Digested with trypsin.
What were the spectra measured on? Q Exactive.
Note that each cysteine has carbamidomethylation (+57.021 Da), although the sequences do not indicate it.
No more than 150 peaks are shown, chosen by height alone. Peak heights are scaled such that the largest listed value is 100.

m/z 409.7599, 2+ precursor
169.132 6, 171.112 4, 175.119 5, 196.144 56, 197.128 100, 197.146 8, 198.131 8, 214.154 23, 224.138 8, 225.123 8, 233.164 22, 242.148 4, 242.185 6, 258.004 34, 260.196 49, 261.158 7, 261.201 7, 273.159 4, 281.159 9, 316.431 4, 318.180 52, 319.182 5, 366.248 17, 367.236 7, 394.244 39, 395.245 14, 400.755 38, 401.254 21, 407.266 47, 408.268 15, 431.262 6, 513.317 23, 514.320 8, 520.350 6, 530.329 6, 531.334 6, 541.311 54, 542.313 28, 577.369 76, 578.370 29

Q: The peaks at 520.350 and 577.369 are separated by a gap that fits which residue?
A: Gap 57.019: glycine (G), residue mass 57.021.

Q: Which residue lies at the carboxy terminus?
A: Lysine [K].

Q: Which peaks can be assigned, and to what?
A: IG internal at 171.112; a2+ at 214.154; b2-H2O+ at 224.138; b2-NH3+ at 225.123; LF-CO internal at 233.164; b2+ at 242.148; y2-H2O+ at 242.185; y2+ at 260.196; LF internal at 261.158; y2+ 13C at 261.201; b3-H2O+ at 281.159; GLF internal at 318.180; GLF internal 13C at 319.182; b4-H2O+ at 394.244; b4-H2O+ 13C at 395.245; precursor-H2O++ at 400.755; precursor-H2O++ 13C at 401.254; y3+ at 407.266; y3+ 13C at 408.268; IGLF internal at 431.262; y4+ at 520.350; b5-H2O+ at 541.311; b5-H2O+ 13C at 542.313; y5+ at 577.369; y5+ 13C at 578.370

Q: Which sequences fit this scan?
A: QIGLFLK
Match confidence: 95%

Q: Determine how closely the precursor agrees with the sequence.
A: The calculated m/z is 409.7604, so the error is -1.1 ppm.

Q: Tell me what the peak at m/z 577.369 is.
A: The ion observed at m/z 577.369 is y5+. It represents the last 5 residues (GLFLK), charge 1+.